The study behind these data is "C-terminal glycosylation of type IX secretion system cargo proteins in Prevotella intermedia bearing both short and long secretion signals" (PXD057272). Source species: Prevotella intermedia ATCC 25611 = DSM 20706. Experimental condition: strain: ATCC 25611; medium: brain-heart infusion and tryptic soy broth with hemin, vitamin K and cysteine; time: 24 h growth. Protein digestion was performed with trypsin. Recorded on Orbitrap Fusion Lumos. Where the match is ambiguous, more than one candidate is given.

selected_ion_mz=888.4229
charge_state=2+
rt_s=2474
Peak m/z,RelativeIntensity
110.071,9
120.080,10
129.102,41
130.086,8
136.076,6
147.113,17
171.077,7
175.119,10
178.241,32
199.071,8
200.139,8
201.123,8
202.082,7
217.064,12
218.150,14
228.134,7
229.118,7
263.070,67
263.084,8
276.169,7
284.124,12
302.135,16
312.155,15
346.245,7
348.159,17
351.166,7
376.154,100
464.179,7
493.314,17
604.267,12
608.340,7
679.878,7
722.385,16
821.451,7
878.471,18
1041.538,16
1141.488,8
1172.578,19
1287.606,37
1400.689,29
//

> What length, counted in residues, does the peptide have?
15 amino acid residues.

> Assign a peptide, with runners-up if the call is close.
M(ox)DIIDMYGVNDFKAK
Certainty: almost certain
Could also be: none

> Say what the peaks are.
147.11 (y1 +K); 218.15 (y2 +A); 346.25 (y3 +K); 493.31 (y4 +F); 608.34 (y5 +D); 722.39 (y6 +N); 821.45 (y7 +V); 878.47 (y8 +G); 1041.54 (y9 +Y); 1172.58 (y10 +M); 1287.61 (y11 +D); 1400.69 (y12 +I); 263.07 (b2 +M(ox)D); 376.15 (b3 +I); 604.27 (b5 +ID); 129.10 (y1-18); 130.09 (y1-17); 200.14 (y2-18); 201.12 (y2-17); 199.07 (b2-64); 312.16 (b3-64); 348.16 (a3); 229.12 (DI internal); 276.17 (FK internal); 120.08 (imm. F); 136.08 (imm. Y)